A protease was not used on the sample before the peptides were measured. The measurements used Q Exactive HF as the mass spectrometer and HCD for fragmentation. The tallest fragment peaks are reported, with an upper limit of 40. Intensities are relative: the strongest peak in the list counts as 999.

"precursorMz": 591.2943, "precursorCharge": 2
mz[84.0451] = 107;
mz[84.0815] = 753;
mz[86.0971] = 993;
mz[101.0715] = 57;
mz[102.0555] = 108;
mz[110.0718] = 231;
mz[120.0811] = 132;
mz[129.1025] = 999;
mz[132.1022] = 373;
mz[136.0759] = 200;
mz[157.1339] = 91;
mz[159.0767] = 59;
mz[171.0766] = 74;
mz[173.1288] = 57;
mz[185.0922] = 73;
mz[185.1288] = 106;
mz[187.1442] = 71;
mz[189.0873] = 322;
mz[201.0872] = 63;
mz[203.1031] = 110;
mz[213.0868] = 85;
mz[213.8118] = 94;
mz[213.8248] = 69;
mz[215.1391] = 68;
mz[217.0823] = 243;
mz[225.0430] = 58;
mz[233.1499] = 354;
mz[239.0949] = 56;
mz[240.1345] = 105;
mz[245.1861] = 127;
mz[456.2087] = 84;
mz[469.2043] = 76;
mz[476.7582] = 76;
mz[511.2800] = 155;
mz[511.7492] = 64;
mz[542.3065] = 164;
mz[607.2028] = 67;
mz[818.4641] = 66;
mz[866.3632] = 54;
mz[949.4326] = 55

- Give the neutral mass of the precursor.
  Take the m/z, subtract 1.00728, multiply what remains by 2, and you get 1180.574 Da.

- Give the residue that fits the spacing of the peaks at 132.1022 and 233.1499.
  They sit 101.0477 apart, and that matches threonine (T) (residue mass 101.0477).

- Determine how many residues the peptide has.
  Length: 10 residues.

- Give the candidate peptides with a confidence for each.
  1) SEM(+15.99)NEKLTTL [firm, 99%]

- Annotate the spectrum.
  84.0451 [immonium E-H2O], 84.0815 [immonium K-NH3], 86.0971 [immonium L/I], 102.0555 [immonium E], 132.1022 [y1], 189.0873 [a2], 215.1391 [y2-H2O], 217.0823 [b2], 233.1499 [y2], 607.2028 [b5], 818.4641 [y7], 949.4326 [b8]